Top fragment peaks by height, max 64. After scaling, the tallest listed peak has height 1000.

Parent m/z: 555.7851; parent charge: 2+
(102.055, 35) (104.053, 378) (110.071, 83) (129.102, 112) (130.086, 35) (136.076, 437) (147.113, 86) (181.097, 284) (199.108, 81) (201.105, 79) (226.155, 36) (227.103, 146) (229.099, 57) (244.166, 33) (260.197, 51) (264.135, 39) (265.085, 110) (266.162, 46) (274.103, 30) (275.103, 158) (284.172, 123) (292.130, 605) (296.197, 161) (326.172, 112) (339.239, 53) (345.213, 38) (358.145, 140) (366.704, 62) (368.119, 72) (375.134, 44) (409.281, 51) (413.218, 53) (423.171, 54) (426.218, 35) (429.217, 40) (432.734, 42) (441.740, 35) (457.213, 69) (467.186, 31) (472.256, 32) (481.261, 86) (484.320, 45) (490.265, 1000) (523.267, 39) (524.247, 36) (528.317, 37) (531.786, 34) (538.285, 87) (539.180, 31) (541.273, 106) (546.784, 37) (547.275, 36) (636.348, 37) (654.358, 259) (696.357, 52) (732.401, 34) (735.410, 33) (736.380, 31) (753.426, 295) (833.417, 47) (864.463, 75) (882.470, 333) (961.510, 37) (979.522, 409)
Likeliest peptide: MPEVIQEHK
Confidence: 0.99
Mods: none
Elemental formula: C48H79N13O15S
Theoretical neutral mass: 1109.5539 Da
Precursor mass error: +1.5 ppm
Explained intensity: 63%
Neutral mass: 1109.556 Da
Fragment annotation: 102.055 [E immonium], 104.053 [M immonium], 110.071 [H immonium], 129.102 [y1-18], 130.086 [y1-17], 147.113 [y1], 199.108 [internal PE-28], 201.105 [a2], 227.103 [internal PE], 229.099 [b2], 266.162 [y2-18], 284.172 [y2], 326.172 [internal PEV], 358.145 [b3], 413.218 [y3], 429.217 [a4], 432.734 [y7-18(2+)], 441.740 [y7(2+)], 457.213 [b4], 481.261 [y8-18(2+)], 490.265 [y8(2+)], 523.267 [y4-18], 524.247 [y4-17], 541.273 [y4], 546.784 [prec-18(2+)], 547.275 [prec-17(2+)], 636.348 [y5-18], 654.358 [y5], 696.357 [internal PEVIQE], 735.410 [y6-18], 753.426 [y6], 864.463 [y7-18], 882.470 [y7], 961.510 [y8-18], 979.522 [y8]

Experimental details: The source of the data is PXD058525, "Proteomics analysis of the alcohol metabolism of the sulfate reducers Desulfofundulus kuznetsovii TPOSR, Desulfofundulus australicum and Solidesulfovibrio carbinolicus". Conditions of this sample: organism: Desulfofundulus kuznetsovii; strain: TPOSR; material: cells; genotype: wild type; treatment: electron donor: butanol; dose: 5 mM; medium: sulfate basal medium with cobalt and vitamin B12; time: mid-exponential phase; setting: 55 °C. The digestion used trypsin. The instrument in this experiment was Orbitrap Exploris 480; ions were fragmented by HCD.